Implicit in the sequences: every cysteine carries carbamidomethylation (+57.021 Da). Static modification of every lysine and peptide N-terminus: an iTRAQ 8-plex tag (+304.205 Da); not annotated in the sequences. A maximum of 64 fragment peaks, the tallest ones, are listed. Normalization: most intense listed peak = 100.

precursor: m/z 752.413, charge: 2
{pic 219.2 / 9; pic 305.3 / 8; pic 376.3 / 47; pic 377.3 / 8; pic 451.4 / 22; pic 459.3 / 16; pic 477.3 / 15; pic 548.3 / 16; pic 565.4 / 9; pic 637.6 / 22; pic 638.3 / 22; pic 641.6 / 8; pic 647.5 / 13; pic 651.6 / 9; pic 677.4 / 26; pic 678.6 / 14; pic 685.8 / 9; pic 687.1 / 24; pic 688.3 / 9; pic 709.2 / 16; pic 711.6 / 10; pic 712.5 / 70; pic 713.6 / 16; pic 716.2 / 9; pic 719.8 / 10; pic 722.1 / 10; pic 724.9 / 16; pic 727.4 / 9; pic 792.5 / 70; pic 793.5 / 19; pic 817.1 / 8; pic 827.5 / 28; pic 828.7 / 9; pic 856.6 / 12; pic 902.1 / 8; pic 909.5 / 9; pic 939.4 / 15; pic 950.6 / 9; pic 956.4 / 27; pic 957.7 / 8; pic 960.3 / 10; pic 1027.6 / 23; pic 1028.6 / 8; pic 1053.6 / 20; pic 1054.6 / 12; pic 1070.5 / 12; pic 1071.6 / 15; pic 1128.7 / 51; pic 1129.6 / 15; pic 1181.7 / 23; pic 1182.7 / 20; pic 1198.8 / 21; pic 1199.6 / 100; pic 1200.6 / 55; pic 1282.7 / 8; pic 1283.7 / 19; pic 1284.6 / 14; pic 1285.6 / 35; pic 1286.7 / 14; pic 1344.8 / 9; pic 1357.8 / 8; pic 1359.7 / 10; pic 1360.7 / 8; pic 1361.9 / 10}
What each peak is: 376.3: b1; 377.3: b1 isotope; 451.4: y1; 459.3: b2-18; 477.3: b2; 548.3: b3; 565.4: y2; 677.4: b4; 678.6: b4 isotope; 712.5: y3; 713.6: y3 isotope; 792.5: b5; 793.5: b5 isotope; 827.5: y4; 828.7: y4 isotope; 1027.6: y6; 1028.6: y6 isotope; 1053.6: b7; 1054.6: b7 isotope; 1128.7: y7; 1129.6: y7 isotope
Sequence: ATAEDFNK [almost certain]
Mods: only the fixed ones; Molecular formula: C52[13C]14H106N16[15N]2O21; Intensity explained: 42%; Order not fixed by the main ion series: none

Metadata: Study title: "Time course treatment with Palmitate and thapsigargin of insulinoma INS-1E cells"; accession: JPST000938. The sample was taken from Rattus rattus. Experimental condition: material: INS-1E insulinoma cells; strain: INS-1E. Proteolytic enzyme: trypsin. The mass spectrometer used was LTQ Orbitrap Velos, with CID as the fragmentation method. MS2 resolution: low (0.5 m/z tolerance).